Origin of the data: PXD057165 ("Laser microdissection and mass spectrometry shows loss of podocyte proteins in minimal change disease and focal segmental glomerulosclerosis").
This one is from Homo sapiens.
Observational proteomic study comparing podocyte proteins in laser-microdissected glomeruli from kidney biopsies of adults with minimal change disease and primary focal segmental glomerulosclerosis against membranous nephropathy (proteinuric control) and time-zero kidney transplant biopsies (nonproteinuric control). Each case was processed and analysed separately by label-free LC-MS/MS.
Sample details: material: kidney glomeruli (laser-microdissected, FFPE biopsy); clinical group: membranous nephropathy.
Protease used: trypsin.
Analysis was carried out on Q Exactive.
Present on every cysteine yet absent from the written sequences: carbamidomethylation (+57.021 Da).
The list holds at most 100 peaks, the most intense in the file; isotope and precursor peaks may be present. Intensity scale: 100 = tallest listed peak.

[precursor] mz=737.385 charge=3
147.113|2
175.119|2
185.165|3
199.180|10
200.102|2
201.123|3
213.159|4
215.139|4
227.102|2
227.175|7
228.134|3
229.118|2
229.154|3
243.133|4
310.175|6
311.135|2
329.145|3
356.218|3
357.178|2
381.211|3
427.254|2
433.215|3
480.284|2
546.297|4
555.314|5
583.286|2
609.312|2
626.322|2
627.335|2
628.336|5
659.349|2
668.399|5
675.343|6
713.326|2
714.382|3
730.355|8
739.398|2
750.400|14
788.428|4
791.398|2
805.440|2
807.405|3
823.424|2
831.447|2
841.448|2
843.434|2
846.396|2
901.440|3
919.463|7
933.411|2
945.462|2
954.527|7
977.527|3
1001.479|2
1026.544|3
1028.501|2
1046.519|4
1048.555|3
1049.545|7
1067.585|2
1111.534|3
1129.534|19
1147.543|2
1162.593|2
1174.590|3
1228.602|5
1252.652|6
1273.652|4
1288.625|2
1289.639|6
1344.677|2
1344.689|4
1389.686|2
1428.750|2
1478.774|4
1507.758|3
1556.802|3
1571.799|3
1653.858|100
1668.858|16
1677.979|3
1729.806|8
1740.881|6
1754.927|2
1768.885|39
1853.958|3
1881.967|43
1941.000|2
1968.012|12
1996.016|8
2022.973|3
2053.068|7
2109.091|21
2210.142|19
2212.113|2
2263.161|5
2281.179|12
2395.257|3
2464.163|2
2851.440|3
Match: TGGIIDPEESHRLPVEVAYK
Match probability: 99%
Modified residues: none
Molecular formula: C98H156N26O32
Monoisotopic mass: 2209.1379 Da
Bond coverage: 12 of 19
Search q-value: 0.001
Species: Homo sapiens
Precursor neutral mass: 2209.133 Da
Cleavage: one end was not made by the enzyme
Order not fixed by the main ion series: G3-I4, E9-L13, P14-E16
Peak annotations:
147.113 → y1
228.134 → int. GGI
310.175 → y2
381.211 → y3
480.284 → y4
714.382 → y12++
805.440 → y7
1026.544 → y18++
1556.802 → y13
1653.858 → y14
1768.885 → y15
1881.967 → y16
2109.091 → y19
2210.142 → parent